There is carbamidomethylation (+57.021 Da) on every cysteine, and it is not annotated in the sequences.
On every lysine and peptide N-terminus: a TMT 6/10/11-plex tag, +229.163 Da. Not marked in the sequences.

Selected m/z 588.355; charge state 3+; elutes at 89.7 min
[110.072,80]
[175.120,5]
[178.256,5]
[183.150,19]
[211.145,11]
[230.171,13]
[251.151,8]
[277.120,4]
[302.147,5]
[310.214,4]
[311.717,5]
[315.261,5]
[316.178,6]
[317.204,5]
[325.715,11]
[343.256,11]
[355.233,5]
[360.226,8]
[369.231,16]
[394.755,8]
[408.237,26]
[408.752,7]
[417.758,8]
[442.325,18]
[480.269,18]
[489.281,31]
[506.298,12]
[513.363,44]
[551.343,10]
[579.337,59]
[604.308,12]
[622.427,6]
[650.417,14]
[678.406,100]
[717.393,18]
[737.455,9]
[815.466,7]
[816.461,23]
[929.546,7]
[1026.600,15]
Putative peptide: IVAHSPIVIDGLSGR
How sure: 0.99
Elemental formula: C76[13C]4H136N21[15N]O22
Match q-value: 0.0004
From protein: histidine kinase (Dhaf_4311, B8FUP6)
Position in protein: 55-69
Taxon: Desulfitobacterium hafniense
Observed mass: 1762.043 Da
Labelled peaks: y1 (175.120), y5 (489.281), y6 (604.308), y7 (717.393), y8 (816.461), y9 (929.546), y10 (1026.600), b1 (343.256), b2 (442.325), b3 (513.363), b4 (650.417), b4^2+ (325.715), b5 (737.455), b5^2+ (369.231), b6^2+ (417.758), y3-17 (302.147), b5-18^2+ (360.226), b6-18^2+ (408.752), a1 (315.261), a4 (622.427), int PI-28 (183.150), int PI (211.145), int PIV (310.214), Imm-H (110.072), intact tag (230.171)

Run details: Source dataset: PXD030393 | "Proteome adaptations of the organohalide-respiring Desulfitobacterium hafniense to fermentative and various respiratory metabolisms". Organism: Desulfitobacterium hafniense DCB-2. The sample: strain: DCB-2; material: cells; extract: OFF-Gel peptide fraction; fraction: 09. Digestion was done with trypsin. Mass spectrometer: Orbitrap Fusion Lumos. Fragmentation method: HCD.